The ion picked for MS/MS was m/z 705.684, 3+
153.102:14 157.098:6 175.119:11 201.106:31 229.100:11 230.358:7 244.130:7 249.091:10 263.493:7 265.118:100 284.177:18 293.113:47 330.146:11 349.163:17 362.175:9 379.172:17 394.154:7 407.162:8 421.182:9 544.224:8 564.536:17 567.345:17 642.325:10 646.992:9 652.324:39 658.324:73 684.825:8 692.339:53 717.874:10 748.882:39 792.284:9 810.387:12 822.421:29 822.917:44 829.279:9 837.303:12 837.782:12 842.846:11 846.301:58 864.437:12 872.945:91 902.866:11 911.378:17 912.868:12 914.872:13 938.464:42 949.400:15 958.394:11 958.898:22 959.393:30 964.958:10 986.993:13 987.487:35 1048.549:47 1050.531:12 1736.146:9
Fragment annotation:
175.119	y1 +R
567.345	y4 +HRV
284.177	y4^2+
692.339	y12^2+
748.882	y13^2+ +I
822.421	y14^2+ +F
872.945	y15^2+ +T
938.464	y16^2+ +M
986.993	y17^2+ +P
658.324	y17^3+
864.437	y15-NH3^2+
330.146	int(PMT)
822.917	y14^2+ isotope
Top hit: (+43.01)-VPMTFITNSNGEVDHRVR - 0.90
Mods: carbamylation on the N-terminus; Intensity explained: 37%; From protein: Zinc finger protein 281 (ZNF281, Q9Y2X9); Residues: 845-862; Taxon: Homo sapiens; Observed mass: 2114.030 Da

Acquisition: Taxon: Homo sapiens. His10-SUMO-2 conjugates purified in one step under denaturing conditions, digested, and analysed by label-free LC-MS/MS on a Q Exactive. Cleaved with trypsin. How were the ions fragmented? By HCD.